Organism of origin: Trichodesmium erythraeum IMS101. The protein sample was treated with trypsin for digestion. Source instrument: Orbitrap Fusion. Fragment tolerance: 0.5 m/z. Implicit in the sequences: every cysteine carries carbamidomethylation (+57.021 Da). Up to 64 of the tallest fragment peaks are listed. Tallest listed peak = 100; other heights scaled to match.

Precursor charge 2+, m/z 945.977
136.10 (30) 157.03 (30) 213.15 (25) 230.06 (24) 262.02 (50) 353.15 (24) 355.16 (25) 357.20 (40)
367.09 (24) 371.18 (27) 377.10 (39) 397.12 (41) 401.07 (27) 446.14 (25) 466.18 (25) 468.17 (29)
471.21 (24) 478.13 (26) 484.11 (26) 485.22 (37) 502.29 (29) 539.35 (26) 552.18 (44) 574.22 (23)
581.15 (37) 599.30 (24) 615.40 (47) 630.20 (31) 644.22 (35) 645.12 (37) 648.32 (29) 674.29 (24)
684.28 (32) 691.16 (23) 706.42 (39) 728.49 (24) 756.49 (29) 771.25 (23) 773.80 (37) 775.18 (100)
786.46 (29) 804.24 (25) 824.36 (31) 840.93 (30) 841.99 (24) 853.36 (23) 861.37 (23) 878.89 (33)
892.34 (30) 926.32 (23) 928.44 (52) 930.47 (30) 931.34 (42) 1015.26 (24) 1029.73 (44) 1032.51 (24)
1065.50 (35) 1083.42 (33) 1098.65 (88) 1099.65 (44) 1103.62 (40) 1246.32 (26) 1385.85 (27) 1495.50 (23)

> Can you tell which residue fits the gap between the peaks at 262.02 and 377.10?
Spacing 115.08 -> aspartate (D), residue mass 115.03.

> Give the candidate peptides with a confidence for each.
M(ox)NDESSIGLAELIQQVK, 0.99

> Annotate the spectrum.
[(262.02, "b2"), (357.20, "y3-NH3"), (377.10, "b3"), (478.13, "a4"), (485.22, "y4-NH3"), (502.29, "y4"), (615.40, "y5"), (728.49, "y6"), (928.44, "y8"), (1098.65, "y10"), (1099.65, "y10 13C"), (1385.85, "y13")]

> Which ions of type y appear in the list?
y4, y5, y6, y8, y10 and y13.